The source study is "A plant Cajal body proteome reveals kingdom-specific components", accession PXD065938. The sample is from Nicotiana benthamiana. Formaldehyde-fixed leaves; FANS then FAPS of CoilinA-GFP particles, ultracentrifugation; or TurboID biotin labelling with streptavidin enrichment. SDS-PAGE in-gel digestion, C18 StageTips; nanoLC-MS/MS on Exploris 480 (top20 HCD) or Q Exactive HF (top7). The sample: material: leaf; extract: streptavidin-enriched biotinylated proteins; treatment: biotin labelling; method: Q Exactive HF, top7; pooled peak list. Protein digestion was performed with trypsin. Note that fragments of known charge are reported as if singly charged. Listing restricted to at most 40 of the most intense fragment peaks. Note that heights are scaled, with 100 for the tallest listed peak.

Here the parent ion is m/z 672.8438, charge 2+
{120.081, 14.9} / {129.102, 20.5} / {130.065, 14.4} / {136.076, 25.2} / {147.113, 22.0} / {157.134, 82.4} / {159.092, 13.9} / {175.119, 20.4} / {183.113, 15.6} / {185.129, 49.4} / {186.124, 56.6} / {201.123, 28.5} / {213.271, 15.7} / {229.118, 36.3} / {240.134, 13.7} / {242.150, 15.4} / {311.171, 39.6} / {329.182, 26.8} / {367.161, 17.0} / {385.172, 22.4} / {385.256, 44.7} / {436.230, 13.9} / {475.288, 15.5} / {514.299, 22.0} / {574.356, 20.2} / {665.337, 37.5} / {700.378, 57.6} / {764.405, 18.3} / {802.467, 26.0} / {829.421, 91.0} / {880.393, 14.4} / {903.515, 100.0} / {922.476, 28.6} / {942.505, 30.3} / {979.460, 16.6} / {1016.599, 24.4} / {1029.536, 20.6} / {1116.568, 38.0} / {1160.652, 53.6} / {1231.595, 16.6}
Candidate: LDSSIEWEPIR
Confidence in the match: secure
Alternatives: none
PTMs: none
Elemental formula: C60H93N15O20
Calculated mass: 1343.6721 Da
Precursor mass error: +0.7 ppm
Intensity explained: 36%
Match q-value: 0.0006
Peak assignments: 159.092 is immonium W, 175.119 is y(1), 201.123 is a(2), 229.118 is b(2), 385.172 is b(4)-H2O, 385.256 is y(3), 514.299 is y(4), 700.378 is y(5), 829.421 is y(6), 942.505 is y(7), 1029.536 is y(8), 1116.568 is y(9), 1231.595 is y(10)